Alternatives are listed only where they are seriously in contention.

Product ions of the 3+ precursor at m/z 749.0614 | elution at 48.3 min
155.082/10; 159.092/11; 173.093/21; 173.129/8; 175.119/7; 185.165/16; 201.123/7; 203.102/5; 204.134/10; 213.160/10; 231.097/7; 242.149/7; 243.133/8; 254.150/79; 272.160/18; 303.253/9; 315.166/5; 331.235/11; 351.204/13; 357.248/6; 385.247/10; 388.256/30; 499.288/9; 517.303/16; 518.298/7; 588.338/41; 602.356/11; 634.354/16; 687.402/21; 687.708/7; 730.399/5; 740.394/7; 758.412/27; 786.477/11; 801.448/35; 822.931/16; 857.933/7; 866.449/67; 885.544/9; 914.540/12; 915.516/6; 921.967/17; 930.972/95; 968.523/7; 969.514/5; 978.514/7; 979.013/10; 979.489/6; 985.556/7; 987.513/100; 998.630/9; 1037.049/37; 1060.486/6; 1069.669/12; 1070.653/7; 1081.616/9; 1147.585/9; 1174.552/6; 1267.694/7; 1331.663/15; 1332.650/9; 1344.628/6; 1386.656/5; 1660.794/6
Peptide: ATVLESEGTRESAINVAEGK(+56.03)K [moderate, 75%]; alternatively ATVLESEGTRESAINVAEGKK(+56.03) [very low, 10%]
The peaks do not settle the modification site.
Protein match: Stomatin-like protein 2, mitochondrial (STOML2, Q9UJZ1)
Taxon: Homo sapiens
Annotation for the first candidate:
* 155.082 = b2-H2O
* 173.093 = b2
* 173.129 = internal TV-CO
* 185.165 = internal VL-CO
* 201.123 = internal TV
* 213.160 = internal VL
* 242.149 = internal GK(+56.03)
* 243.133 = internal LE
* 254.150 = b3-H2O
* 272.160 = b3
* 331.235 = y2
* 357.248 = a4
* 385.247 = b4
* 388.256 = y3
* 499.288 = y4-H2O
* 517.303 = y4
* 588.338 = y5
* 687.402 = y6
* 758.412 = y14++
* 801.448 = y7
* 822.931 = y15++
* 857.933 = y16-NH3++
* 866.449 = y16++
* 914.540 = y8
* 921.967 = y17-H2O++
* 930.972 = y17++
* 978.514 = y18-H2O++
* 979.013 = y18-H2O++ M+1
* 987.513 = y18++
* 1037.049 = y19++

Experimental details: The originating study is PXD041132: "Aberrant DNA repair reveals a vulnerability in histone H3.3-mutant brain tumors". The sample was obtained from Homo sapiens. Sample details: strain: U2OS; material: cells (histone gel bands from total extract). The digest was prepared with trypsin. Instrument: Q Exactive HF; fragmentation: HCD.